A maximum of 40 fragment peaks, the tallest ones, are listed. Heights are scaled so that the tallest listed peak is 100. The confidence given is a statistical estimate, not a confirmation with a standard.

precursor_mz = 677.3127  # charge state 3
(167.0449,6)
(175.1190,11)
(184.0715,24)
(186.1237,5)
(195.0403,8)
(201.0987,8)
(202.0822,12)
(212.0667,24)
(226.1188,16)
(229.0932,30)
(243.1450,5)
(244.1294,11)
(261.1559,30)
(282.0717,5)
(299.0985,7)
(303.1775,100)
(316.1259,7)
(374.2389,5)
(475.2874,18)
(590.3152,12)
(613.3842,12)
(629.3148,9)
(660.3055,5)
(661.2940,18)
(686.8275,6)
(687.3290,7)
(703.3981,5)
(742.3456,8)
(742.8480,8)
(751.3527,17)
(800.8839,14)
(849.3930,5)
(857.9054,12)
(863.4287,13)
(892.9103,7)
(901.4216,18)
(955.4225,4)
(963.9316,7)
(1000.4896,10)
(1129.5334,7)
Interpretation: NNSNVEDKEHC(cam)IDTLNK, 99%
Modified residues: carbamidomethylation on C11
Chemical formula: C81H132N26O33S
Share of listed intensity explained: 63%
Bond coverage: 14 of 16
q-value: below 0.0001
Assigned peaks: 261.1559 y2; 374.2389 y3; 475.2874 y4; 590.3152 y5; 703.3981 y6; 863.4287 y7; 1000.4896 y8; 1129.5334 y9; 629.3148 y10(2+); 686.8275 y11(2+); 751.3527 y12(2+); 800.8839 y13(2+); 857.9054 y14(2+); 901.4216 y15(2+); 229.0932 b2; 316.1259 b3; 243.1450 y2-H2O; 244.1294 y2-NH3; 742.3456 y12-H2O(2+); 849.3930 y14-NH3(2+); 892.9103 y15-NH3(2+); 212.0667 b2-NH3; 299.0985 b3-NH3; 201.0987 a2; 184.0715 int NS-H2O; 202.0822 int NS; 687.3290 y11(2+) iso1; 742.8480 y12-H2O(2+) iso1

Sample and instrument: Origin (species): Entamoeba histolytica HM-1:IMSS. Experimental condition: strain: HM-1:IMSS; material: trophozoites; genotype: HA-EhRacM overexpression; treatment: DSP crosslinking; medium: BIS medium; extract: anti-HA co-immunoprecipitation eluate. Digestion enzyme: trypsin. Instrument: Orbitrap Fusion Lumos.